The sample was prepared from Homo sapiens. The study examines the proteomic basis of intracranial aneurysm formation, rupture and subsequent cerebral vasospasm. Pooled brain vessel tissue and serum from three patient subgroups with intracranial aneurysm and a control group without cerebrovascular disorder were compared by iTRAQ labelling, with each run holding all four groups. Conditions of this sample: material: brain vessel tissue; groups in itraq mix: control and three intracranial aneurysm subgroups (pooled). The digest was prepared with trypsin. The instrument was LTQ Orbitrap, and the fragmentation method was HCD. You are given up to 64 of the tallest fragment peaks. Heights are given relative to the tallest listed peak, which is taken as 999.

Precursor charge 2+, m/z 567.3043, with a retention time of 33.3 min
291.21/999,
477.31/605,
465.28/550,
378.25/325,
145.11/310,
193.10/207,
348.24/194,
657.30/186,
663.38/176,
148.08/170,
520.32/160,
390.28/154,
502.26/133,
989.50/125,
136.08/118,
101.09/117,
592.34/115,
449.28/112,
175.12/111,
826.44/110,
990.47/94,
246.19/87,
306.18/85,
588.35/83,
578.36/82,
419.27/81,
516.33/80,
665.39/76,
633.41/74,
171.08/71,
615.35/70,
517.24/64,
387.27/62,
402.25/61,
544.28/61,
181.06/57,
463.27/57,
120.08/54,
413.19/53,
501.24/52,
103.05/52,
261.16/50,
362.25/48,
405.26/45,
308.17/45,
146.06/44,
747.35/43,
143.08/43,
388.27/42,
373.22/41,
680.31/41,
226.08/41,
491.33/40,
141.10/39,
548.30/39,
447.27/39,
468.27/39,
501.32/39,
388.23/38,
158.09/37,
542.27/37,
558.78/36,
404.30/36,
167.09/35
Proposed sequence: (itraq4)-YYADSVK(itraq4), 99%
Modified residues: an iTRAQ 4-plex tag on the N-terminus and an iTRAQ 4-plex tag on K7; Chemical formula: C47[13C]6H80N10[15N]2O15; Precursor error: -6.0 ppm; Matched intensity: 39%; Order not fixed by the main ion series: none
What each peak is:
291.21: y1
390.28: y2
477.31: y3
592.34: y4
663.38: y5
826.44: y6
308.17: b1
542.27: b3
657.30: b4
136.08: imm(Y)
145.11: cleaved tag